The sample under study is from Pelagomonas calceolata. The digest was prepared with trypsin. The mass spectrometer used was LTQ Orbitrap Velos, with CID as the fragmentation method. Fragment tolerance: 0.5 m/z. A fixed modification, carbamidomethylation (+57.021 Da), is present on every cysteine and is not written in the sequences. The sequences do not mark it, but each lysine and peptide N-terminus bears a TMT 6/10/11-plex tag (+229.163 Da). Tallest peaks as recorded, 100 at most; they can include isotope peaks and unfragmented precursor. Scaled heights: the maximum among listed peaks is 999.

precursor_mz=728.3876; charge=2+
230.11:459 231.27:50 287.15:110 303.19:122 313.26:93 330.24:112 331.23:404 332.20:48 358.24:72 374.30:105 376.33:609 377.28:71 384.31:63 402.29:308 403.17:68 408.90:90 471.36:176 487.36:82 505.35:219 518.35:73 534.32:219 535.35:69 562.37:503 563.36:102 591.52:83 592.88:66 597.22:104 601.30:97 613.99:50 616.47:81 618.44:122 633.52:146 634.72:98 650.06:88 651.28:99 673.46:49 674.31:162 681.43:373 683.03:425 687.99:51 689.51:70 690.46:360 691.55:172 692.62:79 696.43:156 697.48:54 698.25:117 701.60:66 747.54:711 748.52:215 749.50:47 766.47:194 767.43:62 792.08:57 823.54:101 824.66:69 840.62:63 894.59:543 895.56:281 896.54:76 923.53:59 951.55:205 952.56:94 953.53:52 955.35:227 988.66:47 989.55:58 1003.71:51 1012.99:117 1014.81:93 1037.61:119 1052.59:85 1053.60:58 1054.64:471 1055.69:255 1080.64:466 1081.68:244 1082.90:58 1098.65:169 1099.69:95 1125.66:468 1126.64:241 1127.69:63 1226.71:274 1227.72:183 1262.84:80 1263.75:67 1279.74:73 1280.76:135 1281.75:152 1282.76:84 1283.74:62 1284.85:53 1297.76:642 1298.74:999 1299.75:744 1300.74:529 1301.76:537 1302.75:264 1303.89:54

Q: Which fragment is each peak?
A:
m/z 376.33: y1
m/z 505.35: y2
m/z 633.52: y3
m/z 690.46: y4
m/z 747.54: y5
m/z 894.59: y6
m/z 1054.64: y7
m/z 1125.66: y8
m/z 331.23: b1
m/z 402.29: b2
m/z 562.37: b3
m/z 766.47: b5
m/z 823.54: b6
m/z 951.55: b7
m/z 1080.64: b8
m/z 487.36: y2-H2O
m/z 616.47: y3-NH3
m/z 673.46: y4-NH3
m/z 1037.61: y7-NH3
m/z 384.31: b2-H2O
m/z 374.30: a2
m/z 534.32: a3
m/z 923.53: a7
m/z 1052.59: a8
m/z 377.28: y1+i
m/z 403.17: b2+i
m/z 563.36: b3+i
m/z 691.55: y4+i
m/z 748.52: y5+i
m/z 767.43: b5+i
m/z 824.66: b6+i
m/z 895.56: y6+i
m/z 952.56: b7+i
m/z 1055.69: y7+i
m/z 1081.68: b8+i
m/z 1126.64: y8+i

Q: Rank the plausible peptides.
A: TACFGGQEK, probability 99%

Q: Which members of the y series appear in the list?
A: y1, y2, y3, y4, y5, y6, y7 and y8.